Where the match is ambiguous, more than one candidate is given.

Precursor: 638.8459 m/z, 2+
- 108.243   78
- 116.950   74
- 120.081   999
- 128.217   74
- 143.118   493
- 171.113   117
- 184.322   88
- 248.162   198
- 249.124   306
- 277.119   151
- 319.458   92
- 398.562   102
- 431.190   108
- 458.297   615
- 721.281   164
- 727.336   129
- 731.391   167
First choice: AVFEVDGTPITK (90%)
Modified residues: none; Formula: C58H93N13O19; Calculated mass: 1275.6711 Da; Precursor error: +4.8 ppm; Source protein: Uncharacterized protein (HMPREF9195_00219, A0AA87NRF9); Measured neutral mass: 1275.677 Da; Residues the ladder does not order: A1-V2, F3-V5, D6-T8, P9-I10, T11-K12
Explained peaks: F immonium = 120.08 | y4 = 458.30 | a2 = 143.12 | internal-FE-28 = 249.12 | y2 = 248.16 | y7 = 731.39 | internal-FE = 277.12 | b2 = 171.11

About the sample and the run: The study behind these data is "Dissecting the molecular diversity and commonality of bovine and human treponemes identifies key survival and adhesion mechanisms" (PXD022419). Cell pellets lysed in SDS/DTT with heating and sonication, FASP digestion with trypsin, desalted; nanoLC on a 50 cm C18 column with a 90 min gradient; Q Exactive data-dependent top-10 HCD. Recorded for this sample: material: cell pellet. Protein cleavage by trypsin. Instrument used: Q Exactive.